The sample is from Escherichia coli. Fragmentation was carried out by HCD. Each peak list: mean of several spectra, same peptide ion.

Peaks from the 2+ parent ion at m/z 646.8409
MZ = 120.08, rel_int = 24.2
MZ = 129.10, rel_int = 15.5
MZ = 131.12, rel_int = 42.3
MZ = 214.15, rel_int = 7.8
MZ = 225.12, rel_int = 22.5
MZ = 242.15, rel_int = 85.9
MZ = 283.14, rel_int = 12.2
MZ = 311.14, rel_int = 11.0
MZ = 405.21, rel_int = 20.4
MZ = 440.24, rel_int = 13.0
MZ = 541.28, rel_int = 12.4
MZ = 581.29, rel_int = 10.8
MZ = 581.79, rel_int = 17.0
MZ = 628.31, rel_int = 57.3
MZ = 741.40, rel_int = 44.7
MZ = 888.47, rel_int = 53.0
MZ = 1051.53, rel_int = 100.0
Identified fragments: y(4) at 440.24, y(5) at 541.28, y(6) at 628.31, y(7) at 741.40, y(8) at 888.47, y(9) at 1051.53, b(2) at 242.15, b(3) at 405.21, y(10)-H2O++ at 581.29, y(10)-NH3++ at 581.79, b(2)-NH3 at 225.12, a(2) at 214.15, internal YF-CO at 283.14, internal YF at 311.14, imm. F at 120.08
Proposed sequence: LQYFISTHGAR - firm
Modifications: none
Elemental formula: C59H89N17O16
Explained intensity: 89%
Protein: DNA-directed RNA polymerase subunit beta' (rpoC, P0A8T7)
Position in protein: 770-780
Residues the ladder does not order: L1-Q2, H8-R11